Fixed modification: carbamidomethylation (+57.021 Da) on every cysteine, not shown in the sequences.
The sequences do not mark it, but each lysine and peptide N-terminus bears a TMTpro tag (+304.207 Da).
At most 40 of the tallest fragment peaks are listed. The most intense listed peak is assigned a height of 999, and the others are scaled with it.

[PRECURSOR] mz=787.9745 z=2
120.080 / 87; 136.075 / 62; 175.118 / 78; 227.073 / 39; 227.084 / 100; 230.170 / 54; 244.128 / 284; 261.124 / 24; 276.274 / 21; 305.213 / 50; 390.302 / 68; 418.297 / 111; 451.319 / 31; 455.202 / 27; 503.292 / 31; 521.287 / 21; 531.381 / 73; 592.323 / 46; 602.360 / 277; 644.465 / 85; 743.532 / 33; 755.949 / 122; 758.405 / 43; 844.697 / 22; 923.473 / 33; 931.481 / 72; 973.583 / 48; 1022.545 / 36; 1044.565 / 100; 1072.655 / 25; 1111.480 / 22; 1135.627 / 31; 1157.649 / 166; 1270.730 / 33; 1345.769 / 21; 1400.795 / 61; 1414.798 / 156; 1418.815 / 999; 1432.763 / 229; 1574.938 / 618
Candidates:
- ILLVDDVLASGR [very high]
PTMs: only the fixed ones
Monoisotopic mass: 1573.9364 Da
Backbone bonds with an ion: 7 of 11
Precursor neutral mass: 1573.934 Da
Stretches of unproven order: L8-G11
Peaks accounted for: {"175.12": "y1", "305.21": "whole tag", "390.30": "a1", "418.30": "b1", "503.29": "y5", "531.38": "b2", "602.36": "y6", "644.47": "b3", "743.53": "b4", "931.48": "y9", "973.58": "b6", "1044.57": "y10", "1072.66": "b7", "1157.65": "y11", "1574.94": "precursor"}

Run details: Proteins were subjected to digestion with trypsin. MS used: Orbitrap Exploris 480. Fragment m/z values are singly charged equivalents where a charge could be assigned, and as recorded otherwise.